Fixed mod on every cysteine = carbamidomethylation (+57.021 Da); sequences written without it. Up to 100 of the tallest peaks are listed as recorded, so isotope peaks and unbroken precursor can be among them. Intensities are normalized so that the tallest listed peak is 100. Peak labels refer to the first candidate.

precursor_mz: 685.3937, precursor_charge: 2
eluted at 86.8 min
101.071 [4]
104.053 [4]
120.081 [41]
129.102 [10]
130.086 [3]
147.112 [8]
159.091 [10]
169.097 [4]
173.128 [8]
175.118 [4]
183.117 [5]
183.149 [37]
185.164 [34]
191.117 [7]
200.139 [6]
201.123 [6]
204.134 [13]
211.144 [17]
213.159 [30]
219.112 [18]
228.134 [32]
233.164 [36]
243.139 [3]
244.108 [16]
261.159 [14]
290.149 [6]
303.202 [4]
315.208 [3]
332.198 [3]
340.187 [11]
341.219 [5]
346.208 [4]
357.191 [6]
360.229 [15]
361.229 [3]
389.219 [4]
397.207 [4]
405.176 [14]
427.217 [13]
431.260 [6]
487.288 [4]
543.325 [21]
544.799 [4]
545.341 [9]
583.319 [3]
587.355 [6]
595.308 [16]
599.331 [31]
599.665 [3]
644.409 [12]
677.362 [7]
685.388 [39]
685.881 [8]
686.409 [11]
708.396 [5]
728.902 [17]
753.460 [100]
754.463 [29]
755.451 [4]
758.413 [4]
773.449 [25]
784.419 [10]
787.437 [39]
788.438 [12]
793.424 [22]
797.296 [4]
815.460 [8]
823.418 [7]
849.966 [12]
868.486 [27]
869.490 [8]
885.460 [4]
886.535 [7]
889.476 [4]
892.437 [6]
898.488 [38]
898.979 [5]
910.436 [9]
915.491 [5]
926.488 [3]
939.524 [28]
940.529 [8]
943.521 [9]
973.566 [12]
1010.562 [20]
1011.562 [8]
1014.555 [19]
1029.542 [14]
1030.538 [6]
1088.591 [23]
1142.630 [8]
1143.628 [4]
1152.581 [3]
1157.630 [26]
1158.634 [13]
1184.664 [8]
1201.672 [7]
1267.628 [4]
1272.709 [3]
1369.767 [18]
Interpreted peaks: 753.460 [y7] | 120.081 [Imm-F] | 185.164 [a2] | 213.159 [b2] | 754.463 [y7 M+1] | 939.524 [y9] | 868.486 [y8] | 1157.630 [y11] | 543.325 [y5] | 1010.562 [y10] | 360.229 [b3] | 405.176 [FAAD internal] | 1158.634 [y11 M+1] | 869.490 [y8 M+1] | 1011.562 [y10 M+1] | 940.529 [y9 M+1] | 290.149 [FAA internal] | 431.260 [b4] | 397.207 [ADPI internal] | 175.118 [y1] | 332.198 [IFA internal] | 361.229 [b3 M+1]
Rank 1: VIFAADPIPSAIR
Certainty: 99%
Mods: none
Elemental formula: C64H104N16O17
Calculated monoisotopic mass: 1368.7765 Da
Mass error: -2.7 ppm
Explained intensity: 34%
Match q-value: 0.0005
Precursor neutral mass: 1368.773 Da
Stretches of unproven order: V1-I2, P7-I8, P9-I12
Looks chimeric with: IFPIESPAIDSIEVNKVGK (3+, m/z 686.05): 147.112 [y1] | 204.134 [y2] | 261.159 [b2] | 303.202 [y3] | 545.341 [y5] | 644.409 [y6] | 773.449 [y7] | 784.419 [b7] | 886.535 [y8] | 973.566 [y9] | 1088.591 [y10] | 1201.672 [y11] | 1272.709 [y12] | 1369.767 [y13]

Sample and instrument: The digest was prepared with trypsin. These are HCD spectra acquired on Orbitrap Exploris 480.